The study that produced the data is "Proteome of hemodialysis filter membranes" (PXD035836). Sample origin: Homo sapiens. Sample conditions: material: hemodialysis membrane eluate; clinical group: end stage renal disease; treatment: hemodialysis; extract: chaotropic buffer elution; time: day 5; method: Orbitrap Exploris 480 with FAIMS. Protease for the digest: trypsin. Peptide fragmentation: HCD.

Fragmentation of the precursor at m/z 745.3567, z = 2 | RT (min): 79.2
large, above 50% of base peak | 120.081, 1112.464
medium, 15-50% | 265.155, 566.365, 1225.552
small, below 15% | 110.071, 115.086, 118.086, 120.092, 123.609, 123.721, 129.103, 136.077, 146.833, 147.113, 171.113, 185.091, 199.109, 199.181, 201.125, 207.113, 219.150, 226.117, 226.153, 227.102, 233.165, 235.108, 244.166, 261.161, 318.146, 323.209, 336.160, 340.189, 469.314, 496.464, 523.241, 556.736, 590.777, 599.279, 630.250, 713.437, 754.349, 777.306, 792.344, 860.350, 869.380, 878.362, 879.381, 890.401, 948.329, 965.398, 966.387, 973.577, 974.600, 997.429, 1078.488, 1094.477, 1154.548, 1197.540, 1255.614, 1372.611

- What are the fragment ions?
  118.086  y1 +V
265.155  y2 +F
1154.548  y9
235.108  b2 +FS
336.160  b3 +T
754.349  b6 +FDR
869.380  b7 +D
997.429  b8 +Q
1112.464  b9 +D
556.736  b9^2
1225.552  b10 +L
1372.611  b11 +F
318.146  b3-H2O
207.113  a2
233.165  internal-LF-CO
261.161  internal-LF
120.081  Imm-F

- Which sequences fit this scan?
  1. FSTFDRDQDLFV (confident)

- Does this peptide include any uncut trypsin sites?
  1, after R6.

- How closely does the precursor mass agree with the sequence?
  A theoretical m/z of 745.3515 puts the error at +6.9 ppm.

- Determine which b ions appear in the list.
  b2, b3, b6, b7, b8, b9, b10 and b11.